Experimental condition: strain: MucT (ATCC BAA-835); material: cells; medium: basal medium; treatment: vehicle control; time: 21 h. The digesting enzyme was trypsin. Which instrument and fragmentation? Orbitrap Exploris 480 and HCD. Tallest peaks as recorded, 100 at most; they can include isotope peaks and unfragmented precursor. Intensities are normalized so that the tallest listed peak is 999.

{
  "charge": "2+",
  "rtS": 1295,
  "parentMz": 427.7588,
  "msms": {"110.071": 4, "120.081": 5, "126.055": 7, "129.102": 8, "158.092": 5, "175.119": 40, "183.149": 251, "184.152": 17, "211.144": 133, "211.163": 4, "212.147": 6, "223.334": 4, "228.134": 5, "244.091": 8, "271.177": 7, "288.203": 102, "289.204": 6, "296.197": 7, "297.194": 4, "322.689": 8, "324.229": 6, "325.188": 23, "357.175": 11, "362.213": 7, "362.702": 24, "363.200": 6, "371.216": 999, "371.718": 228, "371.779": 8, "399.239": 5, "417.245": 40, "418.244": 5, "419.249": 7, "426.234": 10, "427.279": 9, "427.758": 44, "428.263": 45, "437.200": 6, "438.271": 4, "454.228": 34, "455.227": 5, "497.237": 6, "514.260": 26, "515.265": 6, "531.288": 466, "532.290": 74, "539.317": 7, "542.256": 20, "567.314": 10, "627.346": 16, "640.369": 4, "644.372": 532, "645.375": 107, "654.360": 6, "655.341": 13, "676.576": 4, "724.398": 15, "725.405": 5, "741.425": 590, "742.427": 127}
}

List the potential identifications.
IPLNELR - 0.99

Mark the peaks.
158.092 (y1-NH3), 175.119 (y1), 183.149 (a2), 184.152 (a2 isotope), 211.144 (b2), 212.147 (b2 isotope), 228.134 (int. LN), 244.091 (int. NE), 271.177 (y2-NH3), 288.203 (y2), 289.204 (y2 isotope), 322.689 (y5++), 324.229 (b3), 325.188 (int. PLN), 357.175 (int. LNE), 362.213 (y6-H2O++), 362.702 (y6-NH3++), 363.200 (y6-NH3++ isotope), 371.216 (y6++), 371.718 (y6++ isotope), 399.239 (y3-H2O), 417.245 (y3), 419.249 (precursor-NH3++), 427.758 (precursor++), 428.263 (precursor++ isotope), 438.271 (b4), 454.228 (int. PLNE), 514.260 (y4-NH3), 515.265 (y4-NH3 isotope), 531.288 (y4), 532.290 (y4 isotope), 539.317 (a5), 567.314 (b5), 627.346 (y5-NH3), 644.372 (y5), 645.375 (y5 isotope), 724.398 (y6-NH3), 725.405 (y6-NH3 isotope), 741.425 (y6), 742.427 (y6 isotope)

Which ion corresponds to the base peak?
m/z 371.216 is assigned as y6++, that is, the last 6 residues (PLNELR), charge 2+.

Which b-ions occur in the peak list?
b2, b3, b4 and b5.